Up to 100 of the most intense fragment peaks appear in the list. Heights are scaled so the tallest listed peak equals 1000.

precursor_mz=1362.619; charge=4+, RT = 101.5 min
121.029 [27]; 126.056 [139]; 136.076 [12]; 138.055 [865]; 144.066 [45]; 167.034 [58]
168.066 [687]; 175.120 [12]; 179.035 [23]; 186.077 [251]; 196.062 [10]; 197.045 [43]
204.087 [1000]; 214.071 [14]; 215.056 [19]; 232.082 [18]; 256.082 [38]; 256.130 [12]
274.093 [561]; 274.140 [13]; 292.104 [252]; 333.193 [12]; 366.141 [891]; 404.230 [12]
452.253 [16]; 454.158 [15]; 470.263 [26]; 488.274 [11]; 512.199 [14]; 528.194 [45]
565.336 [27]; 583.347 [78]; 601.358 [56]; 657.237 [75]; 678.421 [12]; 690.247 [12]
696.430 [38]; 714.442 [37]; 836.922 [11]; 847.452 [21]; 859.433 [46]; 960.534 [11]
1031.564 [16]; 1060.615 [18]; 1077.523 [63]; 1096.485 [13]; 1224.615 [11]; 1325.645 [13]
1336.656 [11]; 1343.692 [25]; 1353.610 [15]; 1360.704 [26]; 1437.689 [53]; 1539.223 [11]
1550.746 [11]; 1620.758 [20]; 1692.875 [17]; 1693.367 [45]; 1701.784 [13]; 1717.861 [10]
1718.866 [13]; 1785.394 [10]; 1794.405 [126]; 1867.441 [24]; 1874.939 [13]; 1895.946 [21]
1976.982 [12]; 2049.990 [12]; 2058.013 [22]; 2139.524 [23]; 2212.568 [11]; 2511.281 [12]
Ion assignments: -
What it could be: no peptide assigned
Observed mass: 5446.447 Da

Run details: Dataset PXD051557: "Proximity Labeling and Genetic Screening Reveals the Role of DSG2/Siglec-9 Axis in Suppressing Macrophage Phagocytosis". Taxon: Homo sapiens. The sample: strain: A375 melanoma cell line; material: cells; extract: streptavidin enrichment of biotinylated proteins. Cleavage enzyme: trypsin. Instrument used: Q Exactive. Fragmentation used: HCD.